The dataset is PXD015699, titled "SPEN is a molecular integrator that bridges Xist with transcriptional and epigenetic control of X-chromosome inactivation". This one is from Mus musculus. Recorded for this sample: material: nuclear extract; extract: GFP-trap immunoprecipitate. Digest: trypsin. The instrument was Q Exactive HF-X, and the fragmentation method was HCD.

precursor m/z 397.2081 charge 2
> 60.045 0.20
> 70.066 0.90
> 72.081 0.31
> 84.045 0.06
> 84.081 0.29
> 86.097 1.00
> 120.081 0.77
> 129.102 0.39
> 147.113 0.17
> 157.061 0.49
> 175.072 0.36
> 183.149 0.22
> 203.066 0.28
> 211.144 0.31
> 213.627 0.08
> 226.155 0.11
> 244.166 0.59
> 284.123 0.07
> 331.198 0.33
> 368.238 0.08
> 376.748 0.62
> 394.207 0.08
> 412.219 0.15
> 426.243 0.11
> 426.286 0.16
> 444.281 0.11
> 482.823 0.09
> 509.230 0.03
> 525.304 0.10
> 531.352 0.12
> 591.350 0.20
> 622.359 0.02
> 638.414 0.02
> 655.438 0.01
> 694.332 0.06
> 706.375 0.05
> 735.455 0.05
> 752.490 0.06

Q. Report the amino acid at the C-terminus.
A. K, lysine.

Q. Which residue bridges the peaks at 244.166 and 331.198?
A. Gap of 87.032 observed, consistent with residue mass 87.032 for serine (S).

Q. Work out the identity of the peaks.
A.
a1	60.045
imm(P)	70.066
imm(K-NH3)	84.081
imm(L/I)	86.097
imm(F)	120.081
y1-H2O	129.102
y1	147.113
a2	175.072
b2	203.066
y2-H2O	226.155
y2	244.166
y3	331.198
y4	444.281
y5	591.350
y6	706.375

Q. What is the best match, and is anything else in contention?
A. SDFLSPK, 99%
Probable co-eluting peptide: KGPELPLVPVKRPR (4+, m/z 397.25): b4 412.219, b5 525.304, b6 622.359, y5 655.438, y6 752.490